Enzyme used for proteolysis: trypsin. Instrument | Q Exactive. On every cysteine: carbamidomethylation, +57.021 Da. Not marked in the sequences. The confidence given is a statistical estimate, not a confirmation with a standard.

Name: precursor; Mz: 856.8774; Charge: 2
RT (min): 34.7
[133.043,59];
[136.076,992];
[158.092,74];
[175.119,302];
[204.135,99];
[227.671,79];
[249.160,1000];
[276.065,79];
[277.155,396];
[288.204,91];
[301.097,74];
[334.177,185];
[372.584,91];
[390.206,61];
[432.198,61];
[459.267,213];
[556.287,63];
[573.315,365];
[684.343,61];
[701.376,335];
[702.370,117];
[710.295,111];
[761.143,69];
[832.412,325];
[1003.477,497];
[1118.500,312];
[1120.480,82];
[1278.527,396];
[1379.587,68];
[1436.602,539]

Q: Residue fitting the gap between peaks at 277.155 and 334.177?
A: Here the gap is 57.022, a match for glycine (G) with its residue mass of 57.021.

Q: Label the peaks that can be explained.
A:
175.119	y1 +R
288.204	y2 +L
459.267	y4 +GN
573.315	y5 +N
701.376	y6 +Q
832.412	y7 +M
1003.477	y9 +GN
1118.500	y10 +D
1278.527	y11 +C
1379.587	y12 +T
1436.602	y13 +G
277.155	b2 +YL
334.177	b3 +G
158.092	y1-NH3
556.287	y5-NH3
684.343	y6-NH3
249.160	a2
276.065	internal-CD
133.043	imm(C(cam))
136.076	imm(Y)

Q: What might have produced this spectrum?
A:
- YLGTCDGNMQNGNLR [0.99]

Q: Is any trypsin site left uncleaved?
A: No, none.